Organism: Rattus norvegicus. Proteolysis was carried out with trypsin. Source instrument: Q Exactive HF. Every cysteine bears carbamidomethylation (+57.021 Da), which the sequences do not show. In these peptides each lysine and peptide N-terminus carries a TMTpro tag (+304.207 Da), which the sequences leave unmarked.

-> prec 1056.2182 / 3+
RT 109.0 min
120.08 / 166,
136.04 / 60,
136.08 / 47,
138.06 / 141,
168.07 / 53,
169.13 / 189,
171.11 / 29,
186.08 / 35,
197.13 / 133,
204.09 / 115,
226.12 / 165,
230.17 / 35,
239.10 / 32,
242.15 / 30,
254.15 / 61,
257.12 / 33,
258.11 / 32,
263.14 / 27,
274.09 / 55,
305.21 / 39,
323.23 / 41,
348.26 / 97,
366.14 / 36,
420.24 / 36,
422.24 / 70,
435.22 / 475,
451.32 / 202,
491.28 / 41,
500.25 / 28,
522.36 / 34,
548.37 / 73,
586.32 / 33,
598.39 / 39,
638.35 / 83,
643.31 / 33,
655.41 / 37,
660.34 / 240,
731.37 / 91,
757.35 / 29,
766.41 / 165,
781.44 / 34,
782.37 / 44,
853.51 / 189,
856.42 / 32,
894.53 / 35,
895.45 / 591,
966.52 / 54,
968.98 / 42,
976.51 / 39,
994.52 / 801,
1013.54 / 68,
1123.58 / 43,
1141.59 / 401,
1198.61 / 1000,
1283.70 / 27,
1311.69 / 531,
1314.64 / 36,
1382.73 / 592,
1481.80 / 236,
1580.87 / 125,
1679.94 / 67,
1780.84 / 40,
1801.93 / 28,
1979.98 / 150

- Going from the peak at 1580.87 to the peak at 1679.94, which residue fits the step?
  The peaks are 99.07 apart, matching valine (V) with residue mass 99.07.

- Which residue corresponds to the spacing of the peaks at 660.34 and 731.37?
  The two peaks differ by 71.03; this matches alanine (A), residue mass 71.04.

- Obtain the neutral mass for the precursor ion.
  The neutral mass is 3165.633 Da, from (m/z − 1.00728) × 3.

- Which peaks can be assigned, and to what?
  120.08 [immonium F]; 136.08 [immonium Y]; 169.13 [internal PV-CO]; 171.11 [internal GL]; 197.13 [internal PV]; 226.12 [internal PQ]; 239.10 [y2]; 242.15 [internal GLA]; 254.15 [internal PVG]; 257.12 [internal AGQ]; 258.11 [internal QE]; 305.21 [whole tag]; 420.24 [b1]; 422.24 [internal PQPV]; 435.22 [y4]; 491.28 [b2]; 638.35 [b3]; 643.31 [y6-NH3]; 660.34 [y6]; 731.37 [y7]; 766.41 [b4]; 895.45 [b5]; 966.52 [a6]; 976.51 [b6-H2O]; 994.52 [b6]; 1123.58 [b7-H2O]; 1141.59 [b7]; 1198.61 [b8]; 1283.70 [a9]; 1311.69 [b9]; 1382.73 [b10]; 1481.80 [b11]; 1580.87 [b12]; 1679.94 [b13]

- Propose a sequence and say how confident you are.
  1) DAFQEVFGLAVVVGEAGQSNIAPQPVGY (prob. 0.99)

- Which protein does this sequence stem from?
  Protein PRRC1 (Prrc1, Q3T1I4), residues 273 to 300.